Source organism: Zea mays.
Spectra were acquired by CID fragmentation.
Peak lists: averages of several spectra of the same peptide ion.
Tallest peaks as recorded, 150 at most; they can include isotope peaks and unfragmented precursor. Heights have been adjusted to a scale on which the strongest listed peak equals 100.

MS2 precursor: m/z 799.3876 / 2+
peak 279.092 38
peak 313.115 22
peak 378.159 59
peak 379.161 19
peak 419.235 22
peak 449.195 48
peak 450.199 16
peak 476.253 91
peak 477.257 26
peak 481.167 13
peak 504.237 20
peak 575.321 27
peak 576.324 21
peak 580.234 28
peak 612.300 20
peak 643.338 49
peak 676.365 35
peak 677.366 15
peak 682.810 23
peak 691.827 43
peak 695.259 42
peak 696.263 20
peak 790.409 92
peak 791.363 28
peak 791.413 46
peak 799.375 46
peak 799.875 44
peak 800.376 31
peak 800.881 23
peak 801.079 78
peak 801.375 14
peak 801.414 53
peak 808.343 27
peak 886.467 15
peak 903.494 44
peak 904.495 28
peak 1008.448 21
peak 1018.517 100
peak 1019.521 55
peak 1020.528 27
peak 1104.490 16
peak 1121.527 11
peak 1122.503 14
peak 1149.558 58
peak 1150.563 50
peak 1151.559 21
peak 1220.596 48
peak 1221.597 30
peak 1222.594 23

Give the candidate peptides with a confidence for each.
YDVAMDINTVGPFR
Match probability: 0.99

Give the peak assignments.
1018.517 y(9), 790.409 y(7), 476.253 y(4), 378.159 b(3), 1149.558 y(10), 1019.521 y(9) isotope, 1150.563 y(10) isotope, 1220.596 y(11), 449.195 b(4), 799.375 prec++, 791.413 y(7) isotope, 903.494 y(8), 799.875 prec++ isotope, 695.259 b(6), 279.092 b(2), 676.365 y(6), 800.376 prec++ 2nd isotope, 1221.597 y(11) isotope, 580.234 b(5), 904.495 y(8) isotope, 575.321 y(5), 808.343 b(7), 1020.528 y(9) 2nd isotope, 477.257 y(4) isotope, 1222.594 y(11) 2nd isotope, 800.881 prec++ 3rd isotope, 419.235 y(3), 576.324 y(5) isotope, 1151.559 y(10) 2nd isotope, 696.263 b(6) isotope, 379.161 b(3) isotope, 1104.490 b(10)-H2O, 450.199 b(4) isotope, 677.366 y(6) isotope, 886.467 y(8)-NH3, 1122.503 b(10)

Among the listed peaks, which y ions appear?
y3, y4, y5, y6, y7, y8, y9, y10 and y11.

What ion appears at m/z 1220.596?
That peak, m/z 1220.596, is y(11): the last 11 residues (AMDINTVGPFR), charge 1+.

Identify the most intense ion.
It is y(9) at m/z 1018.517: the last 9 residues (DINTVGPFR), charge 1+.